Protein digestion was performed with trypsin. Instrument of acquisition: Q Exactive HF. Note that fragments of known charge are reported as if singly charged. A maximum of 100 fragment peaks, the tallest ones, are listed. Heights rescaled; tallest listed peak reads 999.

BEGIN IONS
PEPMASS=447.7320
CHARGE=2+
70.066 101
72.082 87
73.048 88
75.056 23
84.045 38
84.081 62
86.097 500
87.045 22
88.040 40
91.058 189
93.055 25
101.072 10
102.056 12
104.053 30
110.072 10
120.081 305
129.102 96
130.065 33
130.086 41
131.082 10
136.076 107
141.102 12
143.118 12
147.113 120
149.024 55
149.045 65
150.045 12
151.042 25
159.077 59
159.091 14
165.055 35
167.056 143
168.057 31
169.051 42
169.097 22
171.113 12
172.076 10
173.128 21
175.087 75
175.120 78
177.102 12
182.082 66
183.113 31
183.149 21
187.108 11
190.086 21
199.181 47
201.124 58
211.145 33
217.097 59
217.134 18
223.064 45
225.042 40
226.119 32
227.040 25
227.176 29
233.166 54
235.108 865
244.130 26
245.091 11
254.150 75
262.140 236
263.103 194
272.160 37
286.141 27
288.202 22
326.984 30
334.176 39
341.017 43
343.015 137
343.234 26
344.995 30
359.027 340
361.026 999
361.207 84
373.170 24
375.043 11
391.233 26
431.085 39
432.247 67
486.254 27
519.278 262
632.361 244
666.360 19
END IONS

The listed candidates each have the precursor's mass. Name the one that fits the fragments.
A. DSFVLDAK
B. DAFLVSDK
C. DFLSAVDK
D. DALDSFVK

C
b and y ions matched in the spectrum: 1 for A, 2 for B, 7 for C and 1 for D.

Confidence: almost certain
Peak annotations: {"a2": 235.108, "imm L/I": 86.097, "imm F": 120.081, "y5": 519.278, "y6": 632.361, "y2": 262.140, "b2": 263.103, "y1": 147.113, "y1-H2O": 129.102, "imm V": 72.082, "y3": 361.207, "int(LSA-H2O)": 254.150, "y4": 432.247, "imm K-NH3": 84.081, "int(SA)": 159.077, "int(LS)": 201.124, "y1-NH3": 130.086, "a1": 88.040, "int(LSA)": 272.160, "int(LS-H2O)": 183.113, "int(AVD)": 286.141, "y2-H2O": 244.130, "int(SAVD)": 373.170, "int(LS-CO)": 173.128, "int(AV)": 171.113, "int(AV-CO)": 143.118, "b2-H2O": 245.091, "int(SA-CO)": 131.082}